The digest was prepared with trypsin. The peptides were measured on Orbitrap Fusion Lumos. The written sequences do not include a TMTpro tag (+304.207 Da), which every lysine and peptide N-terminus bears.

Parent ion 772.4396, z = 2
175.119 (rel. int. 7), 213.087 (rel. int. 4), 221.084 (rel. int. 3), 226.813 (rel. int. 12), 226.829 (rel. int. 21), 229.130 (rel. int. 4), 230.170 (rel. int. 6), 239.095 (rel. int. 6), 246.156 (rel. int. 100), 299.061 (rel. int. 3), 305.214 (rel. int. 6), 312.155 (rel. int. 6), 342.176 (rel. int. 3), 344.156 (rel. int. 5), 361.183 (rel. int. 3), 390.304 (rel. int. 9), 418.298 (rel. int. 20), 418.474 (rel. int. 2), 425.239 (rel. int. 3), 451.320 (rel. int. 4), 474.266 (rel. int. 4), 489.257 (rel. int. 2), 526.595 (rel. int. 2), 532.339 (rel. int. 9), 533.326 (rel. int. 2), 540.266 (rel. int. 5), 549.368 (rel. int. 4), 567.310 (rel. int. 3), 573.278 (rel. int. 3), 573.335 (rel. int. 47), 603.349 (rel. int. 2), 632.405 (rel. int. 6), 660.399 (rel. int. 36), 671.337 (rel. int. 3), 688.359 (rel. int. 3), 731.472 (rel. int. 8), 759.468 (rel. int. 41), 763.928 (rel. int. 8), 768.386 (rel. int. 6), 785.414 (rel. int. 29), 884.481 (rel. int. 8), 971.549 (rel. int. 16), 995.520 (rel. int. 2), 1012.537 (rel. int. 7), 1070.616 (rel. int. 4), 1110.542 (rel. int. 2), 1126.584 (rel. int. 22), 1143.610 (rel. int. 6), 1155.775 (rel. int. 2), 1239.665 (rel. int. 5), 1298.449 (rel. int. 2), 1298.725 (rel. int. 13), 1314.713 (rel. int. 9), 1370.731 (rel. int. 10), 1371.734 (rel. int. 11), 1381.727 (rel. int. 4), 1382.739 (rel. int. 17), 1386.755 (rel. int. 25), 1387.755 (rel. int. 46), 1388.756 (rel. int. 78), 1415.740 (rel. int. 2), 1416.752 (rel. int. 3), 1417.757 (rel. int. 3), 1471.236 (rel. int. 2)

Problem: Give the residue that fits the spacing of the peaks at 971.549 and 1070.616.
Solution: Subtraction gives 99.067, which matches the residue mass of valine (V) (99.068).

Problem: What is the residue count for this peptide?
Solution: Its length is 11 residues.

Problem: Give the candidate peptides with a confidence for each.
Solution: LNQVPDVIDAR
Confidence in the match: firm, 99%
Runners-up: -

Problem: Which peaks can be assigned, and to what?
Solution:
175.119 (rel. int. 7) y1, 213.087 (rel. int. 4) internal-PD, 221.084 (rel. int. 3) unassigned, 226.813 (rel. int. 12) unassigned, 226.829 (rel. int. 21) unassigned, 229.130 (rel. int. 4) y2-NH3, 230.170 (rel. int. 6) unassigned, 239.095 (rel. int. 6) unassigned, 246.156 (rel. int. 100) y2, 299.061 (rel. int. 3) unassigned, 305.214 (rel. int. 6) whole tag, 312.155 (rel. int. 6) internal-VPD, 342.176 (rel. int. 3) internal-NQV, 344.156 (rel. int. 5) y3-NH3, 361.183 (rel. int. 3) y3, 390.304 (rel. int. 9) a1, 418.298 (rel. int. 20) b1, 418.474 (rel. int. 2) unassigned, 425.239 (rel. int. 3) internal-PDVI, 451.320 (rel. int. 4) unassigned, 474.266 (rel. int. 4) y4, 489.257 (rel. int. 2) unassigned, 526.595 (rel. int. 2) unassigned, 532.339 (rel. int. 9) b2, 533.326 (rel. int. 2) unassigned, 540.266 (rel. int. 5) internal-PDVID, 549.368 (rel. int. 4) unassigned, 567.310 (rel. int. 3) unassigned, 573.278 (rel. int. 3) unassigned, 573.335 (rel. int. 47) y5, 603.349 (rel. int. 2) unassigned, 632.405 (rel. int. 6) a3, 660.399 (rel. int. 36) b3, 671.337 (rel. int. 3) y6-NH3, 688.359 (rel. int. 3) y6, 731.472 (rel. int. 8) a4, 759.468 (rel. int. 41) b4, 763.928 (rel. int. 8) parent-NH3(2+), 768.386 (rel. int. 6) y7-NH3, 785.414 (rel. int. 29) y7, 884.481 (rel. int. 8) y8, 971.549 (rel. int. 16) b6, 995.520 (rel. int. 2) y9-NH3, 1012.537 (rel. int. 7) y9, 1070.616 (rel. int. 4) b7, 1110.542 (rel. int. 2) unassigned, 1126.584 (rel. int. 22) y10, 1143.610 (rel. int. 6) unassigned, 1155.775 (rel. int. 2) unassigned, 1239.665 (rel. int. 5) unassigned, 1298.449 (rel. int. 2) unassigned, 1298.725 (rel. int. 13) b9, 1314.713 (rel. int. 9) unassigned, 1370.731 (rel. int. 10) unassigned, 1371.734 (rel. int. 11) unassigned, 1381.727 (rel. int. 4) unassigned, 1382.739 (rel. int. 17) unassigned, 1386.755 (rel. int. 25) unassigned, 1387.755 (rel. int. 46) unassigned, 1388.756 (rel. int. 78) unassigned, 1415.740 (rel. int. 2) unassigned, 1416.752 (rel. int. 3) unassigned, 1417.757 (rel. int. 3) unassigned, 1471.236 (rel. int. 2) unassigned